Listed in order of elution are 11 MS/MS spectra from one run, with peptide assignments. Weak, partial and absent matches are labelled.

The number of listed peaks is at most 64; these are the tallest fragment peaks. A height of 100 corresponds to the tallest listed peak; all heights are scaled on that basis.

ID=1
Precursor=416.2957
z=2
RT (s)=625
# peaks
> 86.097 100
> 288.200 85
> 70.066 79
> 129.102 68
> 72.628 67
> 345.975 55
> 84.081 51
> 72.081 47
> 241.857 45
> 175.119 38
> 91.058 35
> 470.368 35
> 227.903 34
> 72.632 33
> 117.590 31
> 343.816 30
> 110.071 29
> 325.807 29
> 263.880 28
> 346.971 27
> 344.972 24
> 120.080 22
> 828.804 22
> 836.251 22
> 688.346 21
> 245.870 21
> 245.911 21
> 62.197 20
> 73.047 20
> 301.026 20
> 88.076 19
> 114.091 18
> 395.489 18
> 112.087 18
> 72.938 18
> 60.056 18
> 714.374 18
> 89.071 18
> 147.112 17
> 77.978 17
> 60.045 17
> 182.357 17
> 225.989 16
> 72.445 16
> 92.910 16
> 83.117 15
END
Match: unassigned

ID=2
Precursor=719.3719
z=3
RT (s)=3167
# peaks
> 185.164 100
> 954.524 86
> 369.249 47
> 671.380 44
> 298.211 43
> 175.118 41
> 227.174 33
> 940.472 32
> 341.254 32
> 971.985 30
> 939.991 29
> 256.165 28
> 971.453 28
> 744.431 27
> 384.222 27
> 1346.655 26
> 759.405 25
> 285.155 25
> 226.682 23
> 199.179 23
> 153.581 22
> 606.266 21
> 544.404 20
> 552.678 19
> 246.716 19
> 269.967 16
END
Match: none found

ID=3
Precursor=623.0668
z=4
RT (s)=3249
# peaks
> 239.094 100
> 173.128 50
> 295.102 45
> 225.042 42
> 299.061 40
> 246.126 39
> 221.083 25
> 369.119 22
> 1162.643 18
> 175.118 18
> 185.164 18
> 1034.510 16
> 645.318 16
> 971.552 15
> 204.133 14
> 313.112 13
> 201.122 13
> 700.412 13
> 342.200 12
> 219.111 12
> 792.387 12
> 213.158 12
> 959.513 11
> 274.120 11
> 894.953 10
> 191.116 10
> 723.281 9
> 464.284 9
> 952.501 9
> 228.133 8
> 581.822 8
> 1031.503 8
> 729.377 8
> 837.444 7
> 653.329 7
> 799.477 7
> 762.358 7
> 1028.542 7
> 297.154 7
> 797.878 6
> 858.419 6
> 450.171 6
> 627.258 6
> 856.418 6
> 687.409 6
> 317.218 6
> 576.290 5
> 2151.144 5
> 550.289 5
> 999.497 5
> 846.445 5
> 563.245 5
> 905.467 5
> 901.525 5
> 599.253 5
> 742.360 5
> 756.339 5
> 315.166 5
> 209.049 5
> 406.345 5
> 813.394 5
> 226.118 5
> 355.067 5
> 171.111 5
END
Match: AGVSIC(cam)IDNM(ox)HIPTKKEDFIGK - strong
Cleavages seen: 9 of 21
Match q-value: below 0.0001
Source protein: DNA-directed RNA polymerase subunit beta' (rpoC, A0A0K2G9J9)
Interpreted peaks:
204.133,y2
317.218,y3
464.284,y4
1162.643,y10
581.822,y10(2+)
837.444,y14(2+)
894.953,y15(2+)
1031.503,y17(2+)
228.133,b3
315.166,b4
297.154,b4-18
599.253,b11-17(2+)

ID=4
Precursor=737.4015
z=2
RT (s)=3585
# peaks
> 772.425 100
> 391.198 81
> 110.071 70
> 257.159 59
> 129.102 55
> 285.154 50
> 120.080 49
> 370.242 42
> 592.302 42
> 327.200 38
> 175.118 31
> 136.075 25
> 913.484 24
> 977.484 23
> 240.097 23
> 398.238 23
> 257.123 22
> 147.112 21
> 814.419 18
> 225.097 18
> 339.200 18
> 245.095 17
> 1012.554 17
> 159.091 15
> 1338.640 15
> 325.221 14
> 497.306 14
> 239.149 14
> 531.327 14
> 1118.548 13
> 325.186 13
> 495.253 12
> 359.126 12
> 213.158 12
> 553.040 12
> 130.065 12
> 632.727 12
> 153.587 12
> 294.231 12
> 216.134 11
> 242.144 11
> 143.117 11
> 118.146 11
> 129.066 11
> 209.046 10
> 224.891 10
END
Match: GGGLLVVDVTATPM(ox)K - weak
Interpreted peaks:
147.112,y1
391.198,y3
977.484,y9
285.154,b4
398.238,b5
497.306,b6
129.102,y1-18
327.200,y3-64
814.419,y8-64
1012.554,y10-64
257.159,a4
370.242,a5

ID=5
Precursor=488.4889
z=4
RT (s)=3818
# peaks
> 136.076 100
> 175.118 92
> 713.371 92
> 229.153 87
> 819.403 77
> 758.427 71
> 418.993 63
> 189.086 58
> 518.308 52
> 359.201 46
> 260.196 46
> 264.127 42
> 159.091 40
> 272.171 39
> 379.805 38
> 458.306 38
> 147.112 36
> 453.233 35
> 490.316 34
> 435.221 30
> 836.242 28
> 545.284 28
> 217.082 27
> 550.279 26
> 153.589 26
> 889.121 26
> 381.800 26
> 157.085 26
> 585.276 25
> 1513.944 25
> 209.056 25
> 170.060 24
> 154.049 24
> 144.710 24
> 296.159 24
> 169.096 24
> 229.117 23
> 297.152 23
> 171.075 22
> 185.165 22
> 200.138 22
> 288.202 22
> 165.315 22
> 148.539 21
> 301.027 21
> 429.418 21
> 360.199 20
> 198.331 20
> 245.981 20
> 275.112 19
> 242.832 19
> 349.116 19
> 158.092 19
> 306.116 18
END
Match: RLTFEGDYNAAPAWSPR - strong
Cleavages seen: 7 of 16
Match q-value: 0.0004
Source protein: Protein TolB (tolB, A0A0K2GGW8)
Interpreted peaks:
175.118,y1
272.171,y2
359.201,y3
545.284,y4
713.371,y6
518.308,b4
819.403,b7
158.092,y1-17
136.076,imm Y
159.091,imm W

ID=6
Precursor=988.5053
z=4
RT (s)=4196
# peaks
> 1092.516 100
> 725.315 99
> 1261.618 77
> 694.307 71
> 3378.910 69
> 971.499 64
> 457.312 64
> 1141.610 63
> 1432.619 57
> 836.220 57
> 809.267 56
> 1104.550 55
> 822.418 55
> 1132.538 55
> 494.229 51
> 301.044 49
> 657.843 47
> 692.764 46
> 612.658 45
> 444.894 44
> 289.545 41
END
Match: no reliable match

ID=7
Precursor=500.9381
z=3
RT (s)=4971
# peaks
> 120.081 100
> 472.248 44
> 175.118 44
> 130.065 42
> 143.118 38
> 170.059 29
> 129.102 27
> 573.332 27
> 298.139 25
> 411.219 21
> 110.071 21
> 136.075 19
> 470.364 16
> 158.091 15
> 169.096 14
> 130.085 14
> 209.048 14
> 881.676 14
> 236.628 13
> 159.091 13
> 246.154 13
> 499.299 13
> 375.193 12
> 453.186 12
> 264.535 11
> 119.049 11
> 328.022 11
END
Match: GLPAEILTSFPEAR - strong
Cleavages seen: 4 of 13
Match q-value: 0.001
Source protein: Putative tRNA (cytidine(34)-2'-O)-methyltransferase (yibK, A0A0K2GBG5)
Interpreted peaks:
175.118,y1
246.154,y2
375.193,y3
472.248,y4
236.628,y4(2+)
158.091,y1-17
143.118,a2
169.096,int(PA)
298.139,int(PAE)
411.219,int(LPAE)
120.081,imm F

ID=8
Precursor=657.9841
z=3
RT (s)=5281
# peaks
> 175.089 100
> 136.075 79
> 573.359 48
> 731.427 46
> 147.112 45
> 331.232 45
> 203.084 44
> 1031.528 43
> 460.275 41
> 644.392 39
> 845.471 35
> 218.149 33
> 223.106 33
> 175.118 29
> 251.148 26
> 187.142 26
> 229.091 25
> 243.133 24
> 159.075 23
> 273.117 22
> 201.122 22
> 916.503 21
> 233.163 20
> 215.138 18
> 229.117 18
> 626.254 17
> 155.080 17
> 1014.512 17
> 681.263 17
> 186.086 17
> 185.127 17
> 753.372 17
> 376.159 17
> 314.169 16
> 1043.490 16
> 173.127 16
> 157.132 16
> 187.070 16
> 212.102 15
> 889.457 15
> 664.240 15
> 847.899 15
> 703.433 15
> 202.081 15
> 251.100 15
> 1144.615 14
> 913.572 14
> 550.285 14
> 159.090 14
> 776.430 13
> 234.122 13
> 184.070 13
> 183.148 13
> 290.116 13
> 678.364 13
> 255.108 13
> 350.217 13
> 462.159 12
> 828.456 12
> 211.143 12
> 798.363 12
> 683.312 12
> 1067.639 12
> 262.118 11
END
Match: AMSYNNFLDANSALELAK - very strong
Cleavages seen: 14 of 17
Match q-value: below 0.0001
Source protein: Bifunctional purine biosynthesis protein PurH (purH, A0A0K2GBZ2)
Interpreted peaks:
147.112,y1
218.149,y2
331.232,y3
460.275,y4
573.359,y5
644.392,y6
731.427,y7
845.471,y8
916.503,y9
1031.528,y10
1144.615,y11
203.084,b2
290.116,b3
681.263,b6
201.122,y2-17
1014.512,y10-17
664.240,b6-17
175.089,a2
262.118,a3
157.132,int(AL-28)
159.075,int(SA)
184.070,int(NS-18)
185.127,int(AL)
186.086,int(AN)
187.070,int(DA)
202.081,int(NS)
215.138,int(LE-28)
223.106,int(SY-28)
229.091,int(NN)
229.117,int(LD)
243.133,int(LE)
251.100,int(SY)
255.108,int(ANS-18)
273.117,int(ANS)
314.169,int(ALE)
376.159,int(NNF)
136.075,imm Y

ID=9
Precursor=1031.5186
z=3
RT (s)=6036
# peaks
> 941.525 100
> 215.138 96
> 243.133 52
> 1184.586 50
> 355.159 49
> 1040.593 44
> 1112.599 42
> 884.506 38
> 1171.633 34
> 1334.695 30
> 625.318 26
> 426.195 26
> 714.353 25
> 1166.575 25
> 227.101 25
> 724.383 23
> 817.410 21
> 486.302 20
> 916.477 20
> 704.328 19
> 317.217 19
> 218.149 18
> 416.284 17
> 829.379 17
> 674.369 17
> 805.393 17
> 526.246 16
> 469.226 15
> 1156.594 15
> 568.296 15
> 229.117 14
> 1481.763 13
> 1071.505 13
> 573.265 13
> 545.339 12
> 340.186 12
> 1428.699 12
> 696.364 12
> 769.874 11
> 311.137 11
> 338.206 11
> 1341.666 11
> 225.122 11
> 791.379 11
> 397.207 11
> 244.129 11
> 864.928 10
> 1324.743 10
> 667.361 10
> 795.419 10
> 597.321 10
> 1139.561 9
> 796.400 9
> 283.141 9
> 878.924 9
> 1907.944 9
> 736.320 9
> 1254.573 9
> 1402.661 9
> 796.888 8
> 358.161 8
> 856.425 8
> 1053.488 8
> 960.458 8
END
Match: HSTGALVITMDGDLQNDPADIDTLLPLTR - weak
Interpreted peaks:
486.302,y4
1324.743,y12
960.458,b19-17(2+)

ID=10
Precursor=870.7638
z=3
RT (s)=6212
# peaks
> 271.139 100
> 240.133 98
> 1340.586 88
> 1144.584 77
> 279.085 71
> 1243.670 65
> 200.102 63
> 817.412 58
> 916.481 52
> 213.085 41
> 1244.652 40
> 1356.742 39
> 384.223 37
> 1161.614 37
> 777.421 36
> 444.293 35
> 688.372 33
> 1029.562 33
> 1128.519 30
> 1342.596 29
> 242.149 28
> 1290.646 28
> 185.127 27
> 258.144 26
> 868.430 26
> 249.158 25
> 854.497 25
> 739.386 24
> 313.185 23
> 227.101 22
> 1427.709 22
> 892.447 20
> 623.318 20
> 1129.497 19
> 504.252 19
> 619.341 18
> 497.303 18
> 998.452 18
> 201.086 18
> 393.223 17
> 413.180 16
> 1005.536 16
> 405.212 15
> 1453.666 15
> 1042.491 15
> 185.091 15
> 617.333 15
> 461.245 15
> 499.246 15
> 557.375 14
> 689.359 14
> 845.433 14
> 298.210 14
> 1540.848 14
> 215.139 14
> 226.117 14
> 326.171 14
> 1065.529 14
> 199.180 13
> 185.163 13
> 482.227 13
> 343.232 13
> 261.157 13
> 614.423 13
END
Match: YLQITPELAQLPDMEEAFQFAR - very strong
Cleavages seen: 11 of 21
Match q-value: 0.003
Source protein: Putative thiol peroxidase (Modular protein) (NITMOv2_1093, A0A0K2G9J1)
Interpreted peaks:
393.223,y3
739.386,y6
868.430,y7
499.246,y8(2+)
1128.519,y9
1340.586,y11
1453.666,y12
405.212,b3
619.341,b5
845.433,b7
1029.562,b9
504.252,y4-17
326.171,y5-17(2+)
249.158,a2

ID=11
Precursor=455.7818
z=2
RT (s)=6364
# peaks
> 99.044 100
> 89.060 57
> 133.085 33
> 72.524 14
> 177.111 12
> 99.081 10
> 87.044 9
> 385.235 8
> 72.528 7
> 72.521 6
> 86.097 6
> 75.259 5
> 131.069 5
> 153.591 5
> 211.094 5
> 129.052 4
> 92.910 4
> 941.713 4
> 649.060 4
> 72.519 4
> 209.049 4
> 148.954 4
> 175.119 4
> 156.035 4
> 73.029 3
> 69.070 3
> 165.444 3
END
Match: not identified

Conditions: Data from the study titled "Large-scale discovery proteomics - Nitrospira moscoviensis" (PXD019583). Organism of origin: Nitrospira moscoviensis. Recorded for this sample: run type: fraction series; strain: M-1; genome: NZ_CP011801.1; material: cells; medium: NOB mineral salts medium with nitrite; setting: membrane bioreactor, steady state; extract: soluble protein fraction, high pH reversed-phase fractionated; fraction: high pH fraction 6. Enzyme used for proteolysis: trypsin. Instrument used: Q Exactive.